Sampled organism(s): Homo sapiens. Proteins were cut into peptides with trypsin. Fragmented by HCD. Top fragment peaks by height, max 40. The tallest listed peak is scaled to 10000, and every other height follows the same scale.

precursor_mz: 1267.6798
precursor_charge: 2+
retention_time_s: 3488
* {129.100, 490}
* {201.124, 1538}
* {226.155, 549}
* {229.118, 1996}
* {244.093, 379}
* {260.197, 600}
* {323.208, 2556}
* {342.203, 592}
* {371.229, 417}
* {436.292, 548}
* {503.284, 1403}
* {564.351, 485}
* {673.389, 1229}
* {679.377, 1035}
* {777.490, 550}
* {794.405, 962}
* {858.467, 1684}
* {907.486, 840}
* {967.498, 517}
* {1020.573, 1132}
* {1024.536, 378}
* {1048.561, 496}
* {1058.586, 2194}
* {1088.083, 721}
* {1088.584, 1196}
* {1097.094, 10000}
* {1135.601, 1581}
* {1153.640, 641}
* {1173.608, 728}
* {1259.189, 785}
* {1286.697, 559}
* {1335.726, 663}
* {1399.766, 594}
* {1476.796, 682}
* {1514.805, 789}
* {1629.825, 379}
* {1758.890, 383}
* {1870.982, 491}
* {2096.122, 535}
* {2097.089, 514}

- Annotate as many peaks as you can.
  y20 2+ (1097.09); int. PPK (323.21); y10 (1058.59); b2 (229.12); y8 (858.47); b10 (1135.60); a2 (201.12); y4 (503.28); y6 (673.39); y20-NH3 2+ (1088.58); b9 (1020.57); int. PPKLQD (679.38); y14 (1514.81); precursor-NH3 2+ (1259.19); y11 (1173.61); y20-H2O 2+ (1088.08); b13 (1476.80); y21 2+ (1153.64); y2 (260.20); y13 (1399.77); b3 (342.20); y12 (1286.70); b7 (777.49); int. PK (226.16); int. LPPK (436.29); y19 (2096.12); y19 2+ (1048.56); y17 (1870.98); int. PPKLQ (564.35); y3-H2O (371.23); y15 (1629.83); int. QD (244.09)

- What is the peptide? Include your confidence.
  DILPPKLQDDILDSLGQGINELK 90%

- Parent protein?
  DENN domain-containing protein 2D (DENND2D, Q9H6A0), residues 344 to 366.

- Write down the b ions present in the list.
  b2, b3, b7, b9, b10 and b13.

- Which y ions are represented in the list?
  y2, y4, y6, y8, y10, y11, y12, y13, y14, y15, y17, y19, y20 and y21.